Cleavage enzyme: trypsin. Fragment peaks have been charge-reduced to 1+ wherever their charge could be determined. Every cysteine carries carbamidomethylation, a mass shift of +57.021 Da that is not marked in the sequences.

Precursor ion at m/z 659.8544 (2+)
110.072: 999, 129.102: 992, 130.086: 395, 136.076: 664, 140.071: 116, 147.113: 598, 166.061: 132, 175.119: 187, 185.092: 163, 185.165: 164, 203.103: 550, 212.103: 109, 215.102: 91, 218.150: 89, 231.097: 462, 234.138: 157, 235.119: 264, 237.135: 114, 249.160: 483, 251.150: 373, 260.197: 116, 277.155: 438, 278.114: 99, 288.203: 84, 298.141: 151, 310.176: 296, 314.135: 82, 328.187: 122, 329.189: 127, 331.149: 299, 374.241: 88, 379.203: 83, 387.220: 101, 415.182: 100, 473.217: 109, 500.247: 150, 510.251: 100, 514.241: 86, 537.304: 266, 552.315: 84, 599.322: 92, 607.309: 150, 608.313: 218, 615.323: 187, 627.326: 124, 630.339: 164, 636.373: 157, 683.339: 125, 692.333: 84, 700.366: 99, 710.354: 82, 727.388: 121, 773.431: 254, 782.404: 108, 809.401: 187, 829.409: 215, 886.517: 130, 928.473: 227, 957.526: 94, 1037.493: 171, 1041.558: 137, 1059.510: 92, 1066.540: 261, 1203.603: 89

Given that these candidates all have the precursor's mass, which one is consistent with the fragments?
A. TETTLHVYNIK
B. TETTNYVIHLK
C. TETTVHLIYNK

Candidate A. The b and y ions that match come to 12 for A, 5 for B and 5 for C.

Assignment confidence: near certain, 99%
Peak labels: [(147.113, "y1 +K"), (260.197, "y2 +I"), (374.241, "y3 +N"), (537.304, "y4 +Y"), (636.373, "y5 +V"), (773.431, "y6 +H"), (387.220, "y6(2+)"), (886.517, "y7 +L"), (231.097, "b2 +TE"), (683.339, "b6"), (782.404, "b7 +V"), (1059.510, "b9 +YN"), (129.102, "y1-H2O"), (130.086, "y1-NH3"), (310.176, "y5-NH3(2+)"), (314.135, "b3-H2O"), (415.182, "b4-H2O"), (203.103, "a2"), (237.135, "HV internal"), (251.150, "LH internal"), (278.114, "YN internal"), (514.241, "HVYN internal"), (110.072, "H immonium"), (136.076, "Y immonium")]